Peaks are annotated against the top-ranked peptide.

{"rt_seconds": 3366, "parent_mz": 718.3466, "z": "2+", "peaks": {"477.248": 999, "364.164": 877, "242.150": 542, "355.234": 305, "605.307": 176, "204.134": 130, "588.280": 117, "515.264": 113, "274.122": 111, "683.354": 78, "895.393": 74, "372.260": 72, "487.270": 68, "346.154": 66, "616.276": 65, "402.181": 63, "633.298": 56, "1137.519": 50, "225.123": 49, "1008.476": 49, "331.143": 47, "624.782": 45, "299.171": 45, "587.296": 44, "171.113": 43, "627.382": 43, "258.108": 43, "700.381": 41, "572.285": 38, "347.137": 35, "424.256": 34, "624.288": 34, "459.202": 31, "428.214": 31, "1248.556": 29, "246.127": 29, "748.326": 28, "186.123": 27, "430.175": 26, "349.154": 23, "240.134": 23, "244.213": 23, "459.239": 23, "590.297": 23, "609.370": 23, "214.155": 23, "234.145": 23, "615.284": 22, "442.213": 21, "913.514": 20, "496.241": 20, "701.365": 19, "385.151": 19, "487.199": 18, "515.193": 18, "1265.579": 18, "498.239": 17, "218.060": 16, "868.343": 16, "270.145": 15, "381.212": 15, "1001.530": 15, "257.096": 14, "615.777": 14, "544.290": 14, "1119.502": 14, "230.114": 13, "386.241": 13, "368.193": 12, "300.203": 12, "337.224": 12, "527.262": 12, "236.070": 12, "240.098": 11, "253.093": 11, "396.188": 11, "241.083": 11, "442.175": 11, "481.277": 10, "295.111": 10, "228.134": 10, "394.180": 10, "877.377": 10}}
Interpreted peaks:
y2 +SK 234.145
y3 +F 381.212
y4 +D 496.241
y5 +H 633.298
y6 +D 748.326
y7 +F 895.393
y8 +I 1008.476
y9 +E 1137.519
y10 +Q 1265.579
b2 +AV 171.113
b3 +Q 299.171
b4 +E 428.214
y5-H2O 615.284
y5-NH3 616.276
y7-H2O 877.377
y9-H2O 1119.502
y10-NH3 1248.556
y10-H2O 2+ 624.288
y10-NH3 2+ 624.782
Rank 1: AVQEIFDHDFSK
Match confidence: 0.90
Modified residues: none
Chemical formula: C65H94N16O21
Theoretical neutral mass: 1434.6779 Da
Backbone bonds with an ion: 9 of 11
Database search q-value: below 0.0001
Species: Entamoeba histolytica

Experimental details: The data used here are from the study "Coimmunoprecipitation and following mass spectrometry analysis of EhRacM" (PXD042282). Derived from Entamoeba histolytica HM-1:IMSS. The study asks which proteins bind the Rho small GTPase EhRacM, a negative regulator of macropinocytosis in Entamoeba histolytica. HA-tagged EhRacM and an empty HA vector (mock) were expressed in trophozoites, crosslinked, and immunoprecipitated with anti-HA. Three independent co-IP pairs were analysed by shotgun proteomics. Sample details: strain: HM-1:IMSS; material: trophozoites; genotype: empty vector (pEhEx-HA mock); treatment: DSP crosslinking; medium: BIS medium; extract: anti-HA co-immunoprecipitation eluate. Peptides were produced with trypsin as the protease. The peptides were measured on Orbitrap Fusion Lumos.